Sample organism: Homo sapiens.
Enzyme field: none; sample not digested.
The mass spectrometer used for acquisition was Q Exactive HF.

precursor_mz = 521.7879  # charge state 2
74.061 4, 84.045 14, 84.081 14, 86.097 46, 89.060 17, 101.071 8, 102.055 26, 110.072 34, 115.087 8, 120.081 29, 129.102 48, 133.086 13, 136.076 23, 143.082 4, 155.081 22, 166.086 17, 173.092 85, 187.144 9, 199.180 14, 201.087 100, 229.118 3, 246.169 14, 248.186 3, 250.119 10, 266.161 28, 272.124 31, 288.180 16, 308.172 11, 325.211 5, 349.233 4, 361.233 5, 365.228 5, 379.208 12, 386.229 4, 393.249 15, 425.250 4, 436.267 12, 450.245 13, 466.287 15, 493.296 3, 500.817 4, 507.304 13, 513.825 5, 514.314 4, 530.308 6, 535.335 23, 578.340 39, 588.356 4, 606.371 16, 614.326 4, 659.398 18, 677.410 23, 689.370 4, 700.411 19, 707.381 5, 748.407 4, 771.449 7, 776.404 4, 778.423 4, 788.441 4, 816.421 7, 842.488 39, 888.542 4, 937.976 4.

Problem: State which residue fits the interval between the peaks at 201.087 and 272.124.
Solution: The match is alanine (A): gap 71.037, residue mass 71.037.

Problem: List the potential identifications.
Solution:
* AEAAGLHKVF, 99%

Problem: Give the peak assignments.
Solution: y1 = 166.086 | y3 = 393.249 | y4 = 530.308 | y6 = 700.411 | y7 = 771.449 | y7(2+) = 386.229 | y8 = 842.488 | b2 = 201.087 | b3 = 272.124 | b8 = 778.423 | a2 = 173.092 | int AA-CO = 115.087 | int AA = 143.082 | int HK = 266.161 | int GLH = 308.172 | int HKV = 365.228 | int AGLH = 379.208 | int GLHK = 436.267 | E-H2O immonium = 84.045 | K-NH3 immonium = 84.081 | L/I immonium = 86.097 | E immonium = 102.055 | H immonium = 110.072 | F immonium = 120.081

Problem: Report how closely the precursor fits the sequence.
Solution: Calculated m/z: 521.7876; error: +0.5 ppm.

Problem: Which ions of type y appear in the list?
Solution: y1, y3, y4, y6, y7 and y8.

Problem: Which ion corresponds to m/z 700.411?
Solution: Peak m/z 700.411 -> y6: the last 6 residues (GLHKVF), charge 1+.

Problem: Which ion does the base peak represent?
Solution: m/z 201.087 is due to b2, that is, the first 2 residues (AE), charge 1+.